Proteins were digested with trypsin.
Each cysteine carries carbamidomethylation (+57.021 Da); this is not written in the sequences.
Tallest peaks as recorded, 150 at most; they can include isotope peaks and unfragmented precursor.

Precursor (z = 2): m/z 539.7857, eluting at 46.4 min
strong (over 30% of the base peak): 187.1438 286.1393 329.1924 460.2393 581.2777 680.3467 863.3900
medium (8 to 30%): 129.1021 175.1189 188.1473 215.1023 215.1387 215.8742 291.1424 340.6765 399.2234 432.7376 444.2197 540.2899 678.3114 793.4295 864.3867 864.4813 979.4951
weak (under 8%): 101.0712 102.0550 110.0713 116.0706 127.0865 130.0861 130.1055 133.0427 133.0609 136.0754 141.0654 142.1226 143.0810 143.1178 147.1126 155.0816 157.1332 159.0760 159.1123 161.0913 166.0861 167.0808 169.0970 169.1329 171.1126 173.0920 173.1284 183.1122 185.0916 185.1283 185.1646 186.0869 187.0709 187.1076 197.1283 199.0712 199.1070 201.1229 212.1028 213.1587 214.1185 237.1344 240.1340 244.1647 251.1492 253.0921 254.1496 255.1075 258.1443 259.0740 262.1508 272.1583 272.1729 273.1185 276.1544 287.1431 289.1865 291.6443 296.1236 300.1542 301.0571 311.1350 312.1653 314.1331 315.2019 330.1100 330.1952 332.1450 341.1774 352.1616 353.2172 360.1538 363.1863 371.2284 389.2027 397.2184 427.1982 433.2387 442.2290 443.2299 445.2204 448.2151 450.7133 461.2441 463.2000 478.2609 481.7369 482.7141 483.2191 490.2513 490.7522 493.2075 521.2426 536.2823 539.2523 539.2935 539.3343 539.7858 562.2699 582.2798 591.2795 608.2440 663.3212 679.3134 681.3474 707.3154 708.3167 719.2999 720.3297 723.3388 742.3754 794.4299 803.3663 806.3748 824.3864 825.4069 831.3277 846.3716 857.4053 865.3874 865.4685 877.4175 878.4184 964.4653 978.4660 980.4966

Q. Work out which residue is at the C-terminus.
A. R = arginine.

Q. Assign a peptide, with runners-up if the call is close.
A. VDALVHDGPR
Conf.: very strong

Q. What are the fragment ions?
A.
| m/z | ion |
|---|---|
| 329.1924 | y(3) |
| 581.2777 | y(5) |
| 286.1393 | b(3) |
| 680.3467 | y(6) |
| 215.1023 | b(2) |
| 291.1424 | y(5)++ |
| 979.4951 | y(9) |
| 444.2197 | y(4) |
| 340.6765 | y(6)++ |
| 793.4295 | y(7) |
| 175.1189 | y(1) |
| 432.7376 | y(8)++ |
| 399.2234 | b(4) |
| 187.1076 | a(2) |
| 490.2513 | y(9)++ |
| 110.0713 | imm. H |
| 300.1542 | internal DAL |
| 371.2284 | a(4) |
| 539.7858 | parent++ |
| 582.2798 | y(5) 13C |
| 681.3474 | y(6) 13C |
| 258.1443 | a(3) |
| 185.1283 | internal AL |
| 157.1332 | internal AL-CO |
| 330.1952 | y(3) 13C |
| 397.2184 | y(7)++ |
| 980.4966 | y(9) 13C |
| 187.0709 | internal DA |
| 253.0921 | internal HD |
| 159.0760 | internal DA-CO |
| 794.4299 | y(7) 13C |
| 490.7522 | y(9)++ 13C |
| 433.2387 | y(8)++ 13C |
| 287.1431 | b(3) 13C |
| 291.6443 | y(5)++ 13C |
| 185.1646 | internal LV-CO |
| 352.1616 | internal VHD |
| 445.2204 | y(4) 13C |
| 663.3212 | y(6)-NH3 |
| 272.1729 | y(2) |
| 237.1344 | internal VH |
| 127.0865 | internal GP-CO |
| 312.1653 | y(3)-NH3 |
| 213.1587 | internal LV |
| 155.0816 | internal GP |
| 341.1774 | y(6)++ 13C |
| 481.7369 | y(9)-NH3++ |

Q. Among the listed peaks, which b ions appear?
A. b2, b3 and b4.

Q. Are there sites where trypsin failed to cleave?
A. Missed cleavages: none.

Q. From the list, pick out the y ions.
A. y1, y2, y3, y4, y5, y6, y7, y8 and y9.